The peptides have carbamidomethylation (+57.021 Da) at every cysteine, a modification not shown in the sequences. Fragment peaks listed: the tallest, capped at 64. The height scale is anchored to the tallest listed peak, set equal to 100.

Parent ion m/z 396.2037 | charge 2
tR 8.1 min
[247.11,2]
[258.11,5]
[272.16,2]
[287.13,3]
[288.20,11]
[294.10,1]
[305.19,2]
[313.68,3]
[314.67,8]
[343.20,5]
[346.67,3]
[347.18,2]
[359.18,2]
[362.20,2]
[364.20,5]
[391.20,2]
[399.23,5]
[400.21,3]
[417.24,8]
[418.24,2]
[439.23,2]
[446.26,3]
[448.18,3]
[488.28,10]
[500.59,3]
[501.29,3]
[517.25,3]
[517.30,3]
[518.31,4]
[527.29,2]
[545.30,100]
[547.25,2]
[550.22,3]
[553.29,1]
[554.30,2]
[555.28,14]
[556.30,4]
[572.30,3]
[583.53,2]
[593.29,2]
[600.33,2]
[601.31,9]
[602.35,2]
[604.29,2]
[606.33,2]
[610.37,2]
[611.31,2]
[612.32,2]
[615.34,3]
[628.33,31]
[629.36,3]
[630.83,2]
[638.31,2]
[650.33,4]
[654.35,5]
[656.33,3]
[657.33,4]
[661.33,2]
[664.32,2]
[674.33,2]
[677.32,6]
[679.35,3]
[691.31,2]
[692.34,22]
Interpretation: VM[Oxidation]GAELR
Confidence in the match: tentative
Also possible: VM[Oxidation]GAEIR (tentative)
The sequence fits with Ile and with Leu.
Peak annotations, taking the likeliest candidate:
[247.11,2] "b2"
[258.11,5] "internal-GAE"
[272.16,2] "?"
[287.13,3] "?"
[288.20,11] "y2"
[294.10,1] "?"
[305.19,2] "?"
[313.68,3] "?"
[314.67,8] "y6-CH4SO 2+"
[343.20,5] "?"
[346.67,3] "y6 2+"
[347.18,2] "?"
[359.18,2] "?"
[362.20,2] "?"
[364.20,5] "precursor-CH4SO 2+"
[391.20,2] "?"
[399.23,5] "y3-H2O"
[400.21,3] "y3-NH3"
[417.24,8] "y3"
[418.24,2] "?"
[439.23,2] "?"
[446.26,3] "?"
[448.18,3] "?"
[488.28,10] "y4"
[500.59,3] "?"
[501.29,3] "?"
[517.25,3] "?"
[517.30,3] "?"
[518.31,4] "?"
[527.29,2] "y5-H2O"
[545.30,100] "y5"
[547.25,2] "?"
[550.22,3] "?"
[553.29,1] "?"
[554.30,2] "?"
[555.28,14] "?"
[556.30,4] "?"
[572.30,3] "?"
[583.53,2] "?"
[593.29,2] "?"
[600.33,2] "?"
[601.31,9] "?"
[602.35,2] "?"
[604.29,2] "?"
[606.33,2] "?"
[610.37,2] "?"
[611.31,2] "?"
[612.32,2] "?"
[615.34,3] "?"
[628.33,31] "y6-CH4SO"
[629.36,3] "?"
[630.83,2] "?"
[638.31,2] "?"
[650.33,4] "?"
[654.35,5] "?"
[656.33,3] "?"
[657.33,4] "?"
[661.33,2] "?"
[664.32,2] "?"
[674.33,2] "?"
[677.32,6] "?"
[679.35,3] "?"
[691.31,2] "?"
[692.34,22] "y6"

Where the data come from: Species: Homo sapiens. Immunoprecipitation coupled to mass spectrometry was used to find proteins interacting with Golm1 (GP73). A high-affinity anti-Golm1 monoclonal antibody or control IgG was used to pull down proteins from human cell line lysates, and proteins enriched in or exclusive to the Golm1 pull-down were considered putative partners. Sample conditions: strain: NCI-H295R; treatment: control IgG pull-down; extract: immunoprecipitation. The proteins had been digested by trypsin. The mass spectrometer was Bruker Daltonics timsTOF series.